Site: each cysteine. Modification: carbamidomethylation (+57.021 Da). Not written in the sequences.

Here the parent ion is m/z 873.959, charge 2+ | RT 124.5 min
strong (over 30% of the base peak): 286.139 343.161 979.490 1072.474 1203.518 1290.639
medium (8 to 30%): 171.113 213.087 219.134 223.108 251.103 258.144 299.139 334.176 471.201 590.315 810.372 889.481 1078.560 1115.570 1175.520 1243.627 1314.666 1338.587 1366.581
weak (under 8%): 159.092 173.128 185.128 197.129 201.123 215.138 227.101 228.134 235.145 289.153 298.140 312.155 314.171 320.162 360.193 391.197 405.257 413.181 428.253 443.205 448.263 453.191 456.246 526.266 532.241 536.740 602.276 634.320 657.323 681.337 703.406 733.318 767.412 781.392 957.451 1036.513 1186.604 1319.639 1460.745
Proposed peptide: LGYVAGAPEWLSQLDK - near certain
Intensity explained: 15% | Protein: Histidinol-phosphate aminotransferase (hisC, Q1LIA7) | Location: 234-249 | Taxon: Cupriavidus metallidurans | Neutral mass: 1745.903 Da
Assignments: imm W at 159.09, b2 at 171.11, b3 at 334.18, y5 at 590.32, y6 at 703.41, y7 at 889.48, y9 at 1115.57, y10 at 1186.60, y11 at 1243.63, y12 at 1314.67
Probable second peptide in the scan: MTTHPIEFDMYYSL [z=2] - y2 at 219.13, b4 at 471.20, b6 at 681.34, b8 at 957.45, b9 at 1072.47, b10 at 1203.52, b11 at 1366.58

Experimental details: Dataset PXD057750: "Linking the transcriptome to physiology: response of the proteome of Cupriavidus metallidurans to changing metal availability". Sample source (organism): Cupriavidus metallidurans CH34. Sample conditions: medium: Tris-buffered mineral salt medium with sodium gluconate. Proteolytic enzyme: trypsin. Instrument = Orbitrap Exploris 480; fragmentation = HCD.